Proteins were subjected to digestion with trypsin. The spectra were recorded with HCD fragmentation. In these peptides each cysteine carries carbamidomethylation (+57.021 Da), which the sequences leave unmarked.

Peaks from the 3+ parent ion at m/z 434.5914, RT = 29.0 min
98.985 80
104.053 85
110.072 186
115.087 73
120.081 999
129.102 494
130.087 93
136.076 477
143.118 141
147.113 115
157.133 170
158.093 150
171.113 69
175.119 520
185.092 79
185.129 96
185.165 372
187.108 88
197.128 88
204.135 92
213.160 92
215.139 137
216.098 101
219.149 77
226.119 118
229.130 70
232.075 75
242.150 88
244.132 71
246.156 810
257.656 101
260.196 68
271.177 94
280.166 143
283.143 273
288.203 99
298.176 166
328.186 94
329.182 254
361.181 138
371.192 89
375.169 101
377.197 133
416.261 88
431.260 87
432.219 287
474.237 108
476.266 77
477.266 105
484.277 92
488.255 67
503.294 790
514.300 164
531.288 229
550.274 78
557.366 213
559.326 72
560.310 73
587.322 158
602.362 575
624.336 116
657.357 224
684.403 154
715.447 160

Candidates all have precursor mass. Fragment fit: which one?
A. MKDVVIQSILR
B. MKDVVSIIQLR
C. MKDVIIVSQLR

C

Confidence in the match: high
Assignments: 104.053 [imm(M)]; 158.093 [y1-NH3]; 175.119 [y1]; 271.177 [y2-NH3]; 288.203 [y2]; 328.186 [internal-DVI]; 329.182 [internal-SQL]; 375.169 [b3]; 416.261 [y3]; 474.237 [b4]; 503.294 [y4]; 559.326 [a5]; 587.322 [b5]; 602.362 [y5]; 715.447 [y6]